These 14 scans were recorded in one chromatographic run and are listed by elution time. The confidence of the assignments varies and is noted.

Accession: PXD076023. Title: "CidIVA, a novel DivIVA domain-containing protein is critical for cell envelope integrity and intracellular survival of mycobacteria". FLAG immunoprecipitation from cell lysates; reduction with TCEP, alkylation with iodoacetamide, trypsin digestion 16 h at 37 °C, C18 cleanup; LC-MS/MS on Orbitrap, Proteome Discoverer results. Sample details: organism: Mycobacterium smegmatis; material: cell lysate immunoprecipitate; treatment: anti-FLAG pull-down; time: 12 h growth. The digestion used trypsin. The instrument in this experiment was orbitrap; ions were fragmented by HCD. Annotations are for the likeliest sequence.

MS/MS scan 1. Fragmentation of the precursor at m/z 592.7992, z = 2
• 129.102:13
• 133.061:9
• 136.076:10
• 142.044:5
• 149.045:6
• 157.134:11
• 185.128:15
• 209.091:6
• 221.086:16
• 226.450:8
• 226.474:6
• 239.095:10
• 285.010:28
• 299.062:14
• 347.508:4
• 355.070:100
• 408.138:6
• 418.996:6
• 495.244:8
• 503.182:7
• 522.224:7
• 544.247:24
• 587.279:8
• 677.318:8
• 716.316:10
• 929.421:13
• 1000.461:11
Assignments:
m/z 587.279: y7+
m/z 716.316: y8+ +E
m/z 929.421: y11+ +GGV
m/z 1000.461: y12+ +A
m/z 185.128: b2+ +IA
m/z 129.102: y1-H2O+
m/z 157.134: a2+
Interpretation: IAAGGVEGGGPDGK
Estimated confidence: 90%
Formula: C49H81N15O19 | Measured neutral mass: 1183.584 Da

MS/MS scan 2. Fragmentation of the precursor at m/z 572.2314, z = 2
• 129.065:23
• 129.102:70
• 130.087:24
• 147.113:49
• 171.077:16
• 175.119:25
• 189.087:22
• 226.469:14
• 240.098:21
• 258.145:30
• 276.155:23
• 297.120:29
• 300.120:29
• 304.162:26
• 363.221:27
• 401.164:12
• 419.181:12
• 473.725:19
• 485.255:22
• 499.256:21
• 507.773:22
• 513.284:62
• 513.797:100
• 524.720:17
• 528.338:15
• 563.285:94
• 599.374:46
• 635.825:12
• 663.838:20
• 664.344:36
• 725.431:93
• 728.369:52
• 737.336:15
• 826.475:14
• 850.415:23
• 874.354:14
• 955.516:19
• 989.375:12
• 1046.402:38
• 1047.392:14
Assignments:
m/z 175.119: y1+ +R
m/z 304.162: y2+ +E
m/z 419.181: y3+ +D
m/z 874.354: y6+ +EYY
m/z 989.375: y7+ +D
m/z 1046.402: y8+ +G
Interpretation: PGDEYYDER
Estimated confidence: 90%
Formula: C49H66N12O20 | Measured neutral mass: 1142.448 Da

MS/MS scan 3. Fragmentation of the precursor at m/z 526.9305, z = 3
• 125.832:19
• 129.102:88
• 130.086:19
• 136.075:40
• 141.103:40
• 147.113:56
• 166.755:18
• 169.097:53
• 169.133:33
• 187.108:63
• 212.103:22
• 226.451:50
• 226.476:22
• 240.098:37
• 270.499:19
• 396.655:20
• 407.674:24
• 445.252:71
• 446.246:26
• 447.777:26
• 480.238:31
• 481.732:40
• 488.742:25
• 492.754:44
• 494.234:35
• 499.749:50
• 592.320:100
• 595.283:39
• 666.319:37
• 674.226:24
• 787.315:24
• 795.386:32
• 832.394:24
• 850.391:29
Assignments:
m/z 445.252: y5+
m/z 592.320: y6+ +F
m/z 492.754: y10++
m/z 595.283: b5+
m/z 666.319: b6+ +A
m/z 494.234: b9++ +PSH
m/z 832.394: b8-H2O+
Interpretation: PRPEDAPSHFAAAGR
Estimated confidence: 90%
Formula: C68H103N23O21 | Measured neutral mass: 1577.770 Da

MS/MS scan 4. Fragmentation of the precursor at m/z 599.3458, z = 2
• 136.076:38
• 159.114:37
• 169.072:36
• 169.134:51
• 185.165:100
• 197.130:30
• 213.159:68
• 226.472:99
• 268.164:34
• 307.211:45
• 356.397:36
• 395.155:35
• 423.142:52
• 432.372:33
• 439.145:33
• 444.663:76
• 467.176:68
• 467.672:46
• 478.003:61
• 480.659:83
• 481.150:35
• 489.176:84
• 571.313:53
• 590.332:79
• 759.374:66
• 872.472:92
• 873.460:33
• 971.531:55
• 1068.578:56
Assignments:
m/z 571.313: y5+
m/z 759.374: y7+ +GM
m/z 872.472: y8+ +I
m/z 971.531: y9+ +V
m/z 1068.578: y10+ +P
m/z 307.211: b3-H2O+
m/z 590.332: parent-NH3++
Interpretation: KPVIGMPTTPR via the M+1 peak
Estimated confidence: 99%
Formula: C53H93N15O14S | Measured neutral mass: 1196.677 Da (M+1 peak)

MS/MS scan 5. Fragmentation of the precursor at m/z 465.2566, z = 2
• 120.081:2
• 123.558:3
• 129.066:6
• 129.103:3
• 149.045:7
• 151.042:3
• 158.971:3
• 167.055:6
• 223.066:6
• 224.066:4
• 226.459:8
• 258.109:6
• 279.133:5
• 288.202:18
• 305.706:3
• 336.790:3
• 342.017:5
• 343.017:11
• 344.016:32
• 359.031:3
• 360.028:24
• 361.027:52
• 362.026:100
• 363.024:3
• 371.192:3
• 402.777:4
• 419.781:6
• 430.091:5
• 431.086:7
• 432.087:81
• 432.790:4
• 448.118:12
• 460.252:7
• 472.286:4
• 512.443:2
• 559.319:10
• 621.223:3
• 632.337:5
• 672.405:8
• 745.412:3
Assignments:
m/z 288.202: y2+ +LR
m/z 460.252: y4+ +GD
m/z 559.319: y5+ +V
m/z 672.405: y6+ +L
m/z 129.066: b2+ +GA
m/z 258.109: b3+ +E
m/z 371.192: b4+ +L
Interpretation: GAELVGDLR
Estimated confidence: 75%
Alternative assignments: QEIVDAVR (5%); other (20%)
More than one peptide fits the precursor and some of the fragments.
Measured neutral mass: 928.499 Da

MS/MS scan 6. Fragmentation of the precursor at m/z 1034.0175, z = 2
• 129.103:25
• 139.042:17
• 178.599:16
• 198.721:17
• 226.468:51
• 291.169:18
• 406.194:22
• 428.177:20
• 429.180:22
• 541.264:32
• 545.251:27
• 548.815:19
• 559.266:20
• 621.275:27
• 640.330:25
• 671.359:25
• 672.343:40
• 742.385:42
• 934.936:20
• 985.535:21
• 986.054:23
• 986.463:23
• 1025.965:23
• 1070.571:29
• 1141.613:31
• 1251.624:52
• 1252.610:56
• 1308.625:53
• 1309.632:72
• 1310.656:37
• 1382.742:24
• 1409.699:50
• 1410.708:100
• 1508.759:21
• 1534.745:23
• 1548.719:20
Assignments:
m/z 291.169: y3+ +GSK
m/z 406.194: y4+ +N[Deamidated]
m/z 621.275: y6+ +TN
m/z 1251.624: y12+
m/z 1308.625: y13+ +G
m/z 1409.699: y14+ +T
m/z 1508.759: y15+ +V
m/z 559.266: b6+
m/z 129.103: y1-H2O+
m/z 541.264: b6-H2O+
m/z 640.330: b7-H2O+
m/z 1309.632: y13+ isotope
Interpretation: LSGTEAVTGPSTFVVTNN[Deamidated]GSK
Estimated confidence: 90%
Formula: C88H143N23O34 | Measured neutral mass: 2066.020 Da

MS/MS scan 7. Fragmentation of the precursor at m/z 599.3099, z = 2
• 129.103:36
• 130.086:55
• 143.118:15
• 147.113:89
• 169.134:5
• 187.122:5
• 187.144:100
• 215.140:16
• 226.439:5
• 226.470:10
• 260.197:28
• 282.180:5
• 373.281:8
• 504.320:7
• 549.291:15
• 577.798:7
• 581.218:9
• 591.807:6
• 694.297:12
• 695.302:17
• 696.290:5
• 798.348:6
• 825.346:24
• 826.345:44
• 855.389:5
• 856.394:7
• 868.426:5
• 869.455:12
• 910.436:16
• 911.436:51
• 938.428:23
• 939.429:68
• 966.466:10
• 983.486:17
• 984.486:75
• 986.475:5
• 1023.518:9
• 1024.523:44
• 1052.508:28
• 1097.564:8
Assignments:
m/z 147.113: y1+ +K
m/z 260.197: y2+ +I
m/z 373.281: y3+ +L
m/z 504.320: y4+ +M
m/z 983.486: y8+
m/z 215.140: b2+ +TL
m/z 581.218: b5+ +D[Cation:Na]ND
m/z 694.297: b6+ +I
m/z 825.346: b7+ +M
m/z 938.428: b8+ +L
m/z 129.103: y1-H2O+
m/z 130.086: y1-NH3+
m/z 966.466: y8-NH3+
m/z 187.144: a2+
m/z 910.436: a8+
Interpretation: TLDNDIMLIK + a sodium ion in place of a proton (+21.982 Da) (site open)
Estimated confidence: 90%
Measured neutral mass: 1196.605 Da

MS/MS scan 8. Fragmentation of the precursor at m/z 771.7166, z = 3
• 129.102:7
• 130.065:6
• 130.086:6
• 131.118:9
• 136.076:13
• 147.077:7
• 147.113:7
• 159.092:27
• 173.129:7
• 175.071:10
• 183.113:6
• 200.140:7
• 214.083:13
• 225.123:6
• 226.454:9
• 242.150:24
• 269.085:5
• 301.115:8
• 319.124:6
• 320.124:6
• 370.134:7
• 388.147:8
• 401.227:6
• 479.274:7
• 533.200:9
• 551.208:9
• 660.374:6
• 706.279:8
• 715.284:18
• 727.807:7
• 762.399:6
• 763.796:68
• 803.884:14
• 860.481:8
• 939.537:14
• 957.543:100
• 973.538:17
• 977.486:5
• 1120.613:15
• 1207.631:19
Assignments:
m/z 147.113: y1+ +K
m/z 803.884: y14++
m/z 242.150: b2+ +LQ
m/z 129.102: y1-H2O+
m/z 130.086: y1-NH3+
m/z 225.123: b2-NH3+
m/z 136.076: imm. Y
Interpretation: LQVYTTPYTAQFHNPFAADK via the M+1 peak
Estimated confidence: 60%
Alternative assignments: other (40%)
Measured neutral mass: 2312.128 Da (M+1 peak)

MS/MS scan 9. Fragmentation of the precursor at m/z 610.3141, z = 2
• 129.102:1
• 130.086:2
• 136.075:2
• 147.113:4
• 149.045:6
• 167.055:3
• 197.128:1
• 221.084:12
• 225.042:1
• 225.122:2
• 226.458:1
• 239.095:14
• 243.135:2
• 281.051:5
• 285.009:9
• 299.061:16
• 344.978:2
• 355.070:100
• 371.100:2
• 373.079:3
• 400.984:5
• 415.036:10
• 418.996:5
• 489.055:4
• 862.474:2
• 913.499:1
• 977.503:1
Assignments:
m/z 147.113: y1+ +K
m/z 862.474: y7+
m/z 977.503: y8+ +D
m/z 243.135: b2+ +[Formyl]-TL
m/z 129.102: y1-H2O+
m/z 130.086: y1-NH3+
m/z 913.499: y8-CH4SO+
m/z 225.122: b2-H2O+
Interpretation: [Formyl]-TLDNDIM[Oxidation]LIK
Estimated confidence: 40%
Alternative assignments: other (60%)
Measured neutral mass: 1218.614 Da

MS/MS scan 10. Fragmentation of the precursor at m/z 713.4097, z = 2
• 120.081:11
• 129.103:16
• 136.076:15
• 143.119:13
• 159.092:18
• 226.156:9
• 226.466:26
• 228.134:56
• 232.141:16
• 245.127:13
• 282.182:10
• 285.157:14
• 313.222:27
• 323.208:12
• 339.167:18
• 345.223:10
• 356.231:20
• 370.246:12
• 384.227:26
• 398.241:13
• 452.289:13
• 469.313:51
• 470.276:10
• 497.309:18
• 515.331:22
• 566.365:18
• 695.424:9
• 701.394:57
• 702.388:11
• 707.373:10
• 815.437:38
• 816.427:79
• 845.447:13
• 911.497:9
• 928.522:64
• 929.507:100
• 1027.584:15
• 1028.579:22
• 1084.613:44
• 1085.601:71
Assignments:
m/z 232.141: y2+ +GR
m/z 345.223: y3+ +I
m/z 515.331: y5+ +GL
m/z 701.394: y7+ +GE
m/z 816.427: y8+ +N[Deamidated]
m/z 929.507: y9+ +L
m/z 1028.579: y10+ +V
m/z 1085.601: y11+ +G
m/z 228.134: b3+ +LGG
m/z 398.241: b5+ +LG
m/z 497.309: b6+ +V
m/z 911.497: b10+
m/z 323.208: b4-H2O+
m/z 143.119: a2+
m/z 370.246: a5+
m/z 469.313: a6+
m/z 285.157: internal-GGLG
Interpretation: LGGLGVLN[Deamidated]GEGLIGR
Estimated confidence: 70%
Alternative assignments: LGGLGVLNGEGLIGR via the M+1 peak (25%)
The extra dalton could be deamidation or an isotope peak.
Measured neutral mass: 1424.805 Da

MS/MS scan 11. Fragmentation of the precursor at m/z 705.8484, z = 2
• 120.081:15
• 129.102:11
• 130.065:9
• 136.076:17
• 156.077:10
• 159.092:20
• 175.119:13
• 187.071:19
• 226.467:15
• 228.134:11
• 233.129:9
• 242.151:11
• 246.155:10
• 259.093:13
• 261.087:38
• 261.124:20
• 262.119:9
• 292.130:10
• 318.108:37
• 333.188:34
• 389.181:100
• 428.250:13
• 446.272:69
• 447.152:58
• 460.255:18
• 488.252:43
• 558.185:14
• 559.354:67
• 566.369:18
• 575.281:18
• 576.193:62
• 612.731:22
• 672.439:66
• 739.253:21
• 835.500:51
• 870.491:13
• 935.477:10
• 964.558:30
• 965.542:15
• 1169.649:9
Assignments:
m/z 175.119: y1+ +R
m/z 246.155: y2+ +A
m/z 333.188: y3+ +S
m/z 446.272: y4+ +L
m/z 559.354: y5+ +I
m/z 672.439: y6+ +L
m/z 835.500: y7+ +Y
m/z 261.087: b2+ +YN[Ammonia-loss]
m/z 318.108: b3+ +G
m/z 447.152: b4+ +E
m/z 576.193: b5+ +E
m/z 739.253: b6+ +Y
m/z 558.185: b5-H2O+
m/z 187.071: internal-GE
m/z 259.093: internal-EE
m/z 136.076: imm. Y
Interpretation: YN[Ammonia-loss]GEEYLILSAR
Estimated confidence: 75%
Alternative assignments: other (25%)
Measured neutral mass: 1409.682 Da

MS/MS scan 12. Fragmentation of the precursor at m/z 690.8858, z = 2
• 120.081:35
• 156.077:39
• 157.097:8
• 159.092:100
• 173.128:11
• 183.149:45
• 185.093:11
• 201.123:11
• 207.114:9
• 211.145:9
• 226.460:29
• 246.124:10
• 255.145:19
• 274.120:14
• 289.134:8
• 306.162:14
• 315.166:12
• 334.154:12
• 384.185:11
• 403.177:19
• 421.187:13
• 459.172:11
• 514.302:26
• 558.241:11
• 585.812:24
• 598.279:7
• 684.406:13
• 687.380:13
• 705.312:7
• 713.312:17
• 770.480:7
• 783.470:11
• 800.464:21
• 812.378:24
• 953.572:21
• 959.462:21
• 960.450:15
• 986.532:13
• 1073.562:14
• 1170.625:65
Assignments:
m/z 687.380: y6+
m/z 800.464: y7+ +L
m/z 986.532: y8+ +W
m/z 1073.562: y9+ +S
m/z 1170.625: y10+ +P
m/z 585.812: y10++
m/z 211.145: b2+ +PI
m/z 183.149: a2+
m/z 159.092: imm. W
Interpretation: PIPSWLQVVGER
Estimated confidence: 85%
Alternative assignments: other (15%)
Formula: C64H101N17O17 | Measured neutral mass: 1379.757 Da

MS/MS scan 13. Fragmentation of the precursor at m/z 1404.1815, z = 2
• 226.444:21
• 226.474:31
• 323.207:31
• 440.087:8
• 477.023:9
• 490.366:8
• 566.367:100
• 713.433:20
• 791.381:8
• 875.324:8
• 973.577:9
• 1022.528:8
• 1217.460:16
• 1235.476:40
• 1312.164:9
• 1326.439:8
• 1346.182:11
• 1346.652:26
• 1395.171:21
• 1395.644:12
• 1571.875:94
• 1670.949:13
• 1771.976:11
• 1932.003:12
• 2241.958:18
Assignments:
m/z 566.367: y5+
m/z 713.433: y6+ +F
m/z 973.577: y8+ +FI
m/z 1571.875: y14+
m/z 1670.949: y15+ +V
m/z 1771.976: y16+ +T
m/z 1932.003: y17+ +C[Carbamidomethyl]
m/z 1395.171: parent-H2O++
m/z 1395.644: parent-NH3++
m/z 323.207: internal-PPK
Interpretation: C[Carbamidomethyl]GC[Carbamidomethyl]KPC[Carbamidomethyl]IC[Carbamidomethyl]TVPEVSSVFIFPPKPK
Estimated confidence: 90%
Formula: C125H199N31O34S4 | Measured neutral mass: 2806.348 Da

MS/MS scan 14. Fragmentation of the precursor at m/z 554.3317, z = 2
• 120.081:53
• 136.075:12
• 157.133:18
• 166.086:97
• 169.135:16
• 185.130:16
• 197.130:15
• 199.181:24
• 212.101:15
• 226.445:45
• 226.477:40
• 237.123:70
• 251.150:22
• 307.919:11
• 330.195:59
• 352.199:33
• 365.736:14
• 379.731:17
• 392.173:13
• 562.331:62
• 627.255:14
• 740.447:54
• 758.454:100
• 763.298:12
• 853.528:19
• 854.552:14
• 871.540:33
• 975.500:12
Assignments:
m/z 166.086: y1+ +F
m/z 237.123: y2+ +A
m/z 251.150: b2+ +LH
m/z 352.199: b3+ +T
m/z 562.331: b5+ +PL
m/z 330.195: b6++ +P
m/z 758.454: b7+ +V
m/z 379.731: b7++
m/z 871.540: b8+ +L
m/z 740.447: b7-H2O+
m/z 853.528: b8-H2O+
m/z 157.133: internal-LA-CO
m/z 169.135: internal-PV-CO
m/z 185.130: internal-LA
m/z 197.130: internal-PV
m/z 120.081: imm. F
Interpretation: LHTPLPVLAF
Estimated confidence: 99%
Formula: C55H86N12O12 | Measured neutral mass: 1106.649 Da